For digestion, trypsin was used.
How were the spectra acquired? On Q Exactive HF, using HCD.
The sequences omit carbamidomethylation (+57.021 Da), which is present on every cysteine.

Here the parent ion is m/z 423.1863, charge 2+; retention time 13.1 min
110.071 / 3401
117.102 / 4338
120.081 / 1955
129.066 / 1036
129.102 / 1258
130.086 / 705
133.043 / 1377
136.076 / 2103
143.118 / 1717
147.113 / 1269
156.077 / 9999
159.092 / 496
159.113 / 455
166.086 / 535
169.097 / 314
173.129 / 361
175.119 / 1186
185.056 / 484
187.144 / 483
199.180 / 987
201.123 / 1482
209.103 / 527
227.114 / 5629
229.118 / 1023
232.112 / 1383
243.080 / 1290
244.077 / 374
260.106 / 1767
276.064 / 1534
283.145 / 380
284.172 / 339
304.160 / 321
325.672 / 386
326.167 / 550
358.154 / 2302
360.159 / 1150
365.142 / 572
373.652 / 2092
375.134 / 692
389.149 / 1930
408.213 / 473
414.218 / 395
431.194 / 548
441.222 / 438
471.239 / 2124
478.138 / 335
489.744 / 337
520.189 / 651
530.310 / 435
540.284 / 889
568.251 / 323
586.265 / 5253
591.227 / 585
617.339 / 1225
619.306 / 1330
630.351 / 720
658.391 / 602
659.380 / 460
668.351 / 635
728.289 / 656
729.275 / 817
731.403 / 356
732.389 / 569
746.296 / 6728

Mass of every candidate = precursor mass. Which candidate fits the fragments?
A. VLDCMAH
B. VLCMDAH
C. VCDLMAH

C, that is, VCDLMAH.

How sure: 99%
Peaks accounted for: 110.07 (imm(H)) | 133.04 (imm(C(cam))) | 156.08 (y1) | 201.12 (DL-CO internal) | 209.10 (y2-H2O) | 227.11 (y2) | 229.12 (DL internal) | 232.11 (a2) | 260.11 (b2) | 276.06 (CD internal) | 358.15 (y3) | 360.16 (DLM internal) | 373.65 (y6++) | 375.13 (b3) | 389.15 (CDL internal) | 431.19 (DLMA internal) | 471.24 (y4) | 520.19 (CDLM internal) | 568.25 (y5-H2O) | 586.27 (y5) | 728.29 (y6-H2O) | 746.30 (y6)